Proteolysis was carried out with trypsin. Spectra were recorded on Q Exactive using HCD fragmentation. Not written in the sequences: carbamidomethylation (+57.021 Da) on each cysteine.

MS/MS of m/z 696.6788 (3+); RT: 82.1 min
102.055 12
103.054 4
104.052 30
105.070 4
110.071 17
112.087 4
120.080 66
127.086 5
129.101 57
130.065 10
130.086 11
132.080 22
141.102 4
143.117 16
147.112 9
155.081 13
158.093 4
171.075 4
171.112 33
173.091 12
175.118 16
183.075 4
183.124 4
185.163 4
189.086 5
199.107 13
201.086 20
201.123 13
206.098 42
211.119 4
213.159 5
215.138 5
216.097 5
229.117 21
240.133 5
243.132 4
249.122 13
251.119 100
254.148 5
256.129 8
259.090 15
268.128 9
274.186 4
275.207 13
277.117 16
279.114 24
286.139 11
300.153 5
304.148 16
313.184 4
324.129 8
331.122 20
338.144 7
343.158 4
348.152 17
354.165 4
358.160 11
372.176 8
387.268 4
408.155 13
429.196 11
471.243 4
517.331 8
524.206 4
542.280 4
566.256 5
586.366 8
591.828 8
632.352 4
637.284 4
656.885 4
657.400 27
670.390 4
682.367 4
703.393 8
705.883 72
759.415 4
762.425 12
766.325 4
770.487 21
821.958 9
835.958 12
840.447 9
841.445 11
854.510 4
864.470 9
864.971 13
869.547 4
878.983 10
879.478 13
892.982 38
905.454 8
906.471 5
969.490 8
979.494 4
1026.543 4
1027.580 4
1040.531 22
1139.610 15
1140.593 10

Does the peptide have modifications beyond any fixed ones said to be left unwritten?
No modifications to list.

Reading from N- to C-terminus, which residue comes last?
Lysine (K).

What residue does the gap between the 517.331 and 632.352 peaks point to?
For a gap of 115.021, the match is aspartate (D), with residue mass 115.027.

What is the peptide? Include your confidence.
MFEAVEELVAEHADLEKK
Estimated confidence: 0.99

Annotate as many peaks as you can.
ion	m/z
y1	147.112
y2	275.207
y4	517.331
y5	632.352
y6	703.393
y7	840.447
y8	969.490
y9	1040.531
y10	1139.610
y16++	905.454
b2	279.114
b3	408.155
y1-H2O	129.101
y1-NH3	130.086
y12-H2O++	682.367
a2	251.119
int. EAV	300.153
int. HAD	324.129
int. AEH	338.144
int. FEA	348.152
int. EEL-H2O	354.165
int. VEE	358.160
int. EEL	372.176
int. EAVE	429.196
int. VEEL	471.243
imm. E	102.055
imm. M	104.052
imm. H	110.071
imm. F	120.080